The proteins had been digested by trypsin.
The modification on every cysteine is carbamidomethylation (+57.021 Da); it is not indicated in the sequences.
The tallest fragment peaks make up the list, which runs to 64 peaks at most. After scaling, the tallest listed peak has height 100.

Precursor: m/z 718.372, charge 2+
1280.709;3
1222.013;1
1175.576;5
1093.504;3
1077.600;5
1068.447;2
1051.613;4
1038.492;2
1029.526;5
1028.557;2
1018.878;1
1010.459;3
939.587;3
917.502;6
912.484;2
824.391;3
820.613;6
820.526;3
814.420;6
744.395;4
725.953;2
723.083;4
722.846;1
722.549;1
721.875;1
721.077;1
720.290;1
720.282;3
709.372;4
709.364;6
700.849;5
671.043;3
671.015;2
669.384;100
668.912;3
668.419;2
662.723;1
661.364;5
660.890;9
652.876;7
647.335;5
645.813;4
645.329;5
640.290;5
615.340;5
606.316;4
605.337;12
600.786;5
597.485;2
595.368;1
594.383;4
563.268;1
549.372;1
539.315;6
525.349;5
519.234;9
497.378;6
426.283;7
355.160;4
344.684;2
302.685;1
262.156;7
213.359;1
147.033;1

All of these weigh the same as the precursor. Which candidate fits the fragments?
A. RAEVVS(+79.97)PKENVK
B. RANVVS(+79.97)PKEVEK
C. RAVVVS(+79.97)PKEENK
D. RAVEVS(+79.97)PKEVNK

RAVVVS(+79.97)PKEENK, labeled C. Ion types: b and y; matched: 0 for A, 0 for B, 8 for C and 1 for D.

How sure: confident
Annotated peaks: [(519.234, "y4"), (647.335, "y5"), (744.395, "y6"), (1010.459, "y8"), (426.283, "b4"), (525.349, "b5"), (917.502, "b8"), (1175.576, "b10"), (912.484, "y8-H3PO4"), (594.383, "b6-H3PO4"), (1029.526, "b9-NH3"), (1077.600, "b10-H3PO4"), (539.315, "b10-H3PO4 2+"), (669.384, "p-H3PO4 2+"), (709.364, "p-H2O 2+")]